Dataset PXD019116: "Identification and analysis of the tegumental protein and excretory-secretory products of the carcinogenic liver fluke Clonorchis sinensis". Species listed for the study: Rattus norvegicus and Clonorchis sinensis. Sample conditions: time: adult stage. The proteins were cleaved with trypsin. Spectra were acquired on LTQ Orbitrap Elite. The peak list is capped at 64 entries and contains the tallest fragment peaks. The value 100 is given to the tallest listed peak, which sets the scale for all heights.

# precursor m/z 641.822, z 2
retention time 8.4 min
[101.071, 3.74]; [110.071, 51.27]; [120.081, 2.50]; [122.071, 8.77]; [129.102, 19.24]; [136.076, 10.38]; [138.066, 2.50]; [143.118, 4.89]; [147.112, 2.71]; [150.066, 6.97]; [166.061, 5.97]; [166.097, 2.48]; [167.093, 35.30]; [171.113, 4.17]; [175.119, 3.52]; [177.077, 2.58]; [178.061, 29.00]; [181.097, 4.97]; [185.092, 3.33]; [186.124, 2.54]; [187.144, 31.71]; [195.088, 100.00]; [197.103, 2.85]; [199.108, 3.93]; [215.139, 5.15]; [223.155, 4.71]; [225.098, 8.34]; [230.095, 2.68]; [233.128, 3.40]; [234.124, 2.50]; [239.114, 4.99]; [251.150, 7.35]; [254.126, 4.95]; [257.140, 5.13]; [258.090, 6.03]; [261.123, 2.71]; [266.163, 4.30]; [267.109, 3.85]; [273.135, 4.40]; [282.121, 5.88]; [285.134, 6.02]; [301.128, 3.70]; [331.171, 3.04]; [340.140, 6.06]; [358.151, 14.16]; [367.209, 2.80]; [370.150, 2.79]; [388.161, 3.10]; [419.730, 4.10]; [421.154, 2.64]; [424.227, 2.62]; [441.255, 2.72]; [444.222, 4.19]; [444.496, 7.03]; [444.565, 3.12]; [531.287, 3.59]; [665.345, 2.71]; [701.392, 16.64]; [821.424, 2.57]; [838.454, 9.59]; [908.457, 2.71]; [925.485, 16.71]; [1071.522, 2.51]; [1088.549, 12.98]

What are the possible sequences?
GHYSHGLNRLE
Posterior probability: 99%
Next best: none

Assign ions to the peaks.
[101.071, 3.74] ?; [110.071, 51.27] imm. H; [120.081, 2.50] ?; [122.071, 8.77] ?; [129.102, 19.24] ?; [136.076, 10.38] imm. Y; [138.066, 2.50] ?; [143.118, 4.89] int. GL-CO; [147.112, 2.71] ?; [150.066, 6.97] ?; [166.061, 5.97] ?; [166.097, 2.48] ?; [167.093, 35.30] a2; [171.113, 4.17] int. GL; [175.119, 3.52] ?; [177.077, 2.58] b2-H2O; [178.061, 29.00] ?; [181.097, 4.97] ?; [185.092, 3.33] ?; [186.124, 2.54] ?; [187.144, 31.71] ?; [195.088, 100.00] b2; [197.103, 2.85] int. SH-CO; [199.108, 3.93] ?; [215.139, 5.15] ?; [223.155, 4.71] ?; [225.098, 8.34] int. SH; [230.095, 2.68] ?; [233.128, 3.40] ?; [234.124, 2.50] ?; [239.114, 4.99] ?; [251.150, 7.35] ?; [254.126, 4.95] ?; [257.140, 5.13] ?; [258.090, 6.03] ?; [261.123, 2.71] ?; [266.163, 4.30] ?; [267.109, 3.85] ?; [273.135, 4.40] int. HY-CO; [282.121, 5.88] int. SHG; [285.134, 6.02] ?; [301.128, 3.70] int. HY; [331.171, 3.04] ?; [340.140, 6.06] b3-H2O; [358.151, 14.16] b3; [367.209, 2.80] ?; [370.150, 2.79] int. HYS-H2O; [388.161, 3.10] int. HYS; [419.730, 4.10] y7^2+; [421.154, 2.64] ?; [424.227, 2.62] ?; [441.255, 2.72] int. GLNR; [444.222, 4.19] ?; [444.496, 7.03] ?; [444.565, 3.12] ?; [531.287, 3.59] y4; [665.345, 2.71] ?; [701.392, 16.64] y6; [821.424, 2.57] y7-NH3; [838.454, 9.59] y7; [908.457, 2.71] y8-NH3; [925.485, 16.71] y8; [1071.522, 2.51] y9-NH3; [1088.549, 12.98] y9

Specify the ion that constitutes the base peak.
The ion b2 gives the peak at m/z 195.088; it corresponds to the first 2 residues (GH), charge 1+.

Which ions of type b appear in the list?
b2 and b3.

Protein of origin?
Malate dehydrogenase, NAD-dependent (CSKR_113444, A0A8T1LYF9, Clonorchis sinensis), residues 70 to 80.

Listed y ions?
y4, y6, y7, y8 and y9.